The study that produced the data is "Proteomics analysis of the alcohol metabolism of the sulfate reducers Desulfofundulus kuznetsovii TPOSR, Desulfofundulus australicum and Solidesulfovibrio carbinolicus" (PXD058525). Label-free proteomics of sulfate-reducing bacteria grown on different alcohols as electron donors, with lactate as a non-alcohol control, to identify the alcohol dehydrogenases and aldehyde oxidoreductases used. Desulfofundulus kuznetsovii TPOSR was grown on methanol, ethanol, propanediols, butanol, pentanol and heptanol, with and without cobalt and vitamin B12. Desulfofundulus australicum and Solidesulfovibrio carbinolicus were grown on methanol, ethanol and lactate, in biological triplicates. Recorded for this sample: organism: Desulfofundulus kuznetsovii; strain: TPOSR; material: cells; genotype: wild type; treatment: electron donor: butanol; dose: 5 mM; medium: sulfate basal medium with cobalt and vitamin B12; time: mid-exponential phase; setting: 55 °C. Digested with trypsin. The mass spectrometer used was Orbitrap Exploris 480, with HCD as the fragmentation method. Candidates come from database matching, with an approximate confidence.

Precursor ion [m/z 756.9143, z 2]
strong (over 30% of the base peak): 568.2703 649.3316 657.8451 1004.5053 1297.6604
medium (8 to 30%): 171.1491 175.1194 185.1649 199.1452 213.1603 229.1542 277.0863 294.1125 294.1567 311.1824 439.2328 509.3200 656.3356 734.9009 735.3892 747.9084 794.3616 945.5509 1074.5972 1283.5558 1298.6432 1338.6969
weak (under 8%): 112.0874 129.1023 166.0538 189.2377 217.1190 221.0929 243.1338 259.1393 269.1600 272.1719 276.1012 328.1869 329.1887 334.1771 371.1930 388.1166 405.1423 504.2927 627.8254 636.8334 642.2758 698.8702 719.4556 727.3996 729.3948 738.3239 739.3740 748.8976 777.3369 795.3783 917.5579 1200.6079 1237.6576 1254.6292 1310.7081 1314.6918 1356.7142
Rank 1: VVPGRPIPEEYTR
Est. probability: 0.99
Next best: none found
Modified residues: none | Formula: C68H109N19O20 | Theoretical neutral mass: 1511.8096 Da | Precursor mass error: +2.9 ppm | Matched intensity: 68% | From protein: Formate--tetrahydrofolate ligase (fhs, A0A1M6DXT7) | Residues: 364-376 | Observed mass: 1511.814 Da | Order taken from the database: P3-R5, P6-I7, P8-E9
Fragment annotation:
imm(R-NH3) 112.0874
a2 171.1491
y1 175.1194
b2 199.1452
y2-NH3 259.1393
int(PGR) 311.1824
y3 439.2328
b5 509.3200
y4 568.2703
y11-NH3 2+ 649.3316
y11 2+ 657.8451
y12-NH3 2+ 698.8702
b7 719.4556
precursor-H2O 2+ 747.9084
y6-NH3 777.3369
y6 794.3616
a9 917.5579
b9 945.5509
y8 1004.5053
b10 1074.5972
y10-NH3 1200.6079
b11 1237.6576
y11-NH3 1297.6604
a12 1310.7081
y11 1314.6918
b12 1338.6969